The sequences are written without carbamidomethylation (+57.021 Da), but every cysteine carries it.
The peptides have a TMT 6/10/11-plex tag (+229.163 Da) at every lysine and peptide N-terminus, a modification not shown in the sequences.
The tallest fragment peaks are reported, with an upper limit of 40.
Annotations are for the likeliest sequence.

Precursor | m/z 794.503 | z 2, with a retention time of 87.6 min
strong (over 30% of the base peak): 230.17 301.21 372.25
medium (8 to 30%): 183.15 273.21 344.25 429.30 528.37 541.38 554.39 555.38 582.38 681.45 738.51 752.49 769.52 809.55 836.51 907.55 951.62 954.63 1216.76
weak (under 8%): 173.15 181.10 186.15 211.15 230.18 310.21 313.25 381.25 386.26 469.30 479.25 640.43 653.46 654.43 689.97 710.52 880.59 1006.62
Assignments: 183.15 PI-CO internal, 211.15 PI internal, 230.17 tag ion, 273.21 a1, 301.21 b1, 310.21 PIV internal, 344.25 a2, 372.25 b2, 381.25 APIV internal, 429.30 AK internal, 469.30 b3, 479.25 y4, 528.37 VAK internal, 554.39 a4, 555.38 b7^2, 582.38 b4, 653.46 a5, 654.43 b9^2, 681.45 b5, 738.51 PIVAK internal, 752.49 b6, 836.51 y5, 907.55 y6, 1006.62 y7, 1216.76 y9
Possible sequences:
#1 AAPIVAKPTVY (very high, 99%)
Modified residues: only the fixed ones
Chemical formula: C70[13C]8H128N14[15N]2O18
Calculated monoisotopic mass: 1586.9802 Da
Intensity explained: 82%
Cleavage: one end was not made by the enzyme

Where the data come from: The sample comes from Desulfitobacterium hafniense DCB-2. Experimental condition: strain: DCB-2; material: cells; extract: OFF-Gel peptide fraction; fraction: 12. Peptides were generated by digestion with trypsin. Tandem mass spectra were obtained on Orbitrap Fusion Lumos by means of HCD fragmentation.